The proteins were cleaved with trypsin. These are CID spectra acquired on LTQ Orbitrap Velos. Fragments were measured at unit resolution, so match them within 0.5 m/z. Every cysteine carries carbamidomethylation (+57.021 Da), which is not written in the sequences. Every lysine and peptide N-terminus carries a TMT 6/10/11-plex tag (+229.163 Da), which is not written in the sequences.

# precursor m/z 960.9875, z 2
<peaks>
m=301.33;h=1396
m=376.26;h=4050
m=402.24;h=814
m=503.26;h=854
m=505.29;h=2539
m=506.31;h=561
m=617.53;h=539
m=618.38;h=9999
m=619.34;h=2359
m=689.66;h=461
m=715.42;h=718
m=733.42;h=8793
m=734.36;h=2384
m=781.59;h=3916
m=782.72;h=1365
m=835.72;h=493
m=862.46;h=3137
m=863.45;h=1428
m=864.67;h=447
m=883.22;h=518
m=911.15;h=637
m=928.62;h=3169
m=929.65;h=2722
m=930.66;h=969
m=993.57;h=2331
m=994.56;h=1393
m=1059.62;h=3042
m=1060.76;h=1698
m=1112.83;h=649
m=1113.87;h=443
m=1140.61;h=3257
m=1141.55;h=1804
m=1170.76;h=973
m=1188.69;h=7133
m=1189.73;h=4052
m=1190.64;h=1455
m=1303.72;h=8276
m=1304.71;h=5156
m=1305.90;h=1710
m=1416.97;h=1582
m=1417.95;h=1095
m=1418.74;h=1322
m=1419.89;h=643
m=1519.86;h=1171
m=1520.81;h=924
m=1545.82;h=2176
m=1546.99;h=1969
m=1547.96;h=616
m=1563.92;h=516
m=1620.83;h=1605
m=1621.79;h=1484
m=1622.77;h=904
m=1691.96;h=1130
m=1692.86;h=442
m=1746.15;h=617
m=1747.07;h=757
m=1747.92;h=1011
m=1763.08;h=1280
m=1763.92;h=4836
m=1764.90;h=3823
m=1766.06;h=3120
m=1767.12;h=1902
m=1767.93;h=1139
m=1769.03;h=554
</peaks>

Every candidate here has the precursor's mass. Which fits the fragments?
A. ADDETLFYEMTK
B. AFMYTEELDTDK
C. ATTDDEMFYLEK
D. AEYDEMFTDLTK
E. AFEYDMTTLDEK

Option C: ATTDDEMFYLEK. Number of matched b and y ions: 4 for A, 4 for B, 20 for C, 4 for D and 8 for E.

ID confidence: 99%
Fragment matches: 301.33 b(1), 376.26 y(1), 402.24 b(2), 503.26 b(3), 505.29 y(2), 506.31 y(2)+i, 618.38 b(4) or y(3), 715.42 b(5)-H2O, 733.42 b(5), 734.36 b(5)+i, 781.59 y(4), 782.72 y(4)+i, 862.46 b(6), 863.45 b(6)+i, 928.62 y(5), 993.57 b(7), 994.56 b(7)+i, 1059.62 y(6), 1060.76 y(6)+i, 1140.61 b(8), 1141.55 b(8)+i, 1170.76 y(7)-H2O, 1188.69 y(7), 1189.73 y(7)+i, 1303.72 y(8), 1304.71 y(8)+i, 1418.74 y(9), 1419.89 y(9)+i, 1519.86 y(10), 1520.81 y(10)+i, 1545.82 b(11), 1546.99 b(11)+i, 1620.83 y(11), 1621.79 y(11)+i